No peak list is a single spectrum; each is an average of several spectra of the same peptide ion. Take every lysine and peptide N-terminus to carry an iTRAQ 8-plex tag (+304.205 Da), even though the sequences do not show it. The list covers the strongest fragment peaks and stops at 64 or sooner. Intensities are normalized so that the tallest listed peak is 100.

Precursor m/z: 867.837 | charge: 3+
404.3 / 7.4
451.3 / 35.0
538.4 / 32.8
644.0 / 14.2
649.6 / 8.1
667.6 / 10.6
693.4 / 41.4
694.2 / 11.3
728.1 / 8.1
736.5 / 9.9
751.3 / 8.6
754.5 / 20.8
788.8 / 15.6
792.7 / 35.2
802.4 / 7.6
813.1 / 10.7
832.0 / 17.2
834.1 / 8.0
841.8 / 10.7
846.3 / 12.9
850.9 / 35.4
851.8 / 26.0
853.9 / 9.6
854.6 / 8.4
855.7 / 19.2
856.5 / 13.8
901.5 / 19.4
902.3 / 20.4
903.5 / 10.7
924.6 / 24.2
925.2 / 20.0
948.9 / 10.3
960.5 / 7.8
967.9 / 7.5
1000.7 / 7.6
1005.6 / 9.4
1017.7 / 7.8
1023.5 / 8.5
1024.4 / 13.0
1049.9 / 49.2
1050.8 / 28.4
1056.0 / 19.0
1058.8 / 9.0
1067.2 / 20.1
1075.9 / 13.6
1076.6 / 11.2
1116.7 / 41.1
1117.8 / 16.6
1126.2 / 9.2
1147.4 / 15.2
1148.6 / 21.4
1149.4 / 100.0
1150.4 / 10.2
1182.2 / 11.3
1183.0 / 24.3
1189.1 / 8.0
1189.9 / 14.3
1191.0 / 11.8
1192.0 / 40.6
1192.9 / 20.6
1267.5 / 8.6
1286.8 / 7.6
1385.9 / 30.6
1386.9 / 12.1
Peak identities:
mz,ion
693.4,b(11)++
1116.7,b(8)+
850.9,b(14)++
792.7,b(13)-H2O++ or y(12)++
451.3,y(1)+
538.4,y(2)+
1385.9,b(11)+
924.6,b(15)++
754.5,y(4)+
1067.2,b(18)-H2O++
901.5,y(5)+
1117.8,b(8)+ 13C
644.0,b(10)++
1386.9,b(11)+ 13C
728.1,b(12)-H2O++
960.5,b(6)+
1017.7,b(7)+
1286.8,b(10)+
967.9,b(16)++
404.3,b(1)+
Interpretation: VLQTITGVGLVSEVFSESK (prob. 0.99)
Modifications: only the fixed ones
Calculated monoisotopic mass: 2600.4886 Da
Bonds covered: 11 of 18
Order taken from the database: L2-T6, G9-L10, S12-V14

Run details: The sample derives from Arabidopsis thaliana. The method of fragmentation was CID. The fragment scans are low resolution (about ±0.5 m/z).